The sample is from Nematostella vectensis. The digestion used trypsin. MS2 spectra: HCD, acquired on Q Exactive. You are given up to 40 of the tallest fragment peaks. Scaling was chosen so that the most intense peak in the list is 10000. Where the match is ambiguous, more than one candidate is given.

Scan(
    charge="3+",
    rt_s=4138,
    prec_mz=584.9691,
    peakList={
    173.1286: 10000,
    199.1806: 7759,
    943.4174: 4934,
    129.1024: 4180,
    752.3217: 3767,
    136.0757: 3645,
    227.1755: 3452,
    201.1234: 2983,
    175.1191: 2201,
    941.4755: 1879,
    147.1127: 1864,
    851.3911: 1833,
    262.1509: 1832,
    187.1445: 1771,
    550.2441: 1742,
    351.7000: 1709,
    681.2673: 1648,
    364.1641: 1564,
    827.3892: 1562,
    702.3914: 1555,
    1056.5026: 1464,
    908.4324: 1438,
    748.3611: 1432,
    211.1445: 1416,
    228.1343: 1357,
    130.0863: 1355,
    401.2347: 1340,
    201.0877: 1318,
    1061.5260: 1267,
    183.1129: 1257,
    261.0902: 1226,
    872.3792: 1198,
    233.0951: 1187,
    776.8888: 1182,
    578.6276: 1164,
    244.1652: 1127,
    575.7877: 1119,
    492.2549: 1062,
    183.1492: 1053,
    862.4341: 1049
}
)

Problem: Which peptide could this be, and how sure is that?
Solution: SLPKHEPLVAMWC[Carbamidomethyl]GK, probability 0.99

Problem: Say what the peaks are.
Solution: 173.1286 is a2, 129.1024 is y1-H2O, 752.3217 is y6, 201.1234 is b2, 147.1127 is y1, 851.3911 is y7, 550.2441 is y4, 364.1641 is y3, 702.3914 is int PKHEPL, 130.0863 is y1-NH3, 1061.5260 is y9, 183.1129 is b2-H2O, 776.8888 is y13++, 492.2549 is int PKHE

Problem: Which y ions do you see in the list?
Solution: y1, y3, y4, y6, y7, y9 and y13.

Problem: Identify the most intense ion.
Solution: m/z 173.1286: a2, the first 2 residues (SL), charge 1+, minus CO.

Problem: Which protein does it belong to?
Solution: Uncharacterized protein (NEMVEDRAFT_v1g181774, A7RTM2), residues 26 to 40.

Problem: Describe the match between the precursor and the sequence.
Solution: theoretical_mz=584.9690; error=+0.2 ppm.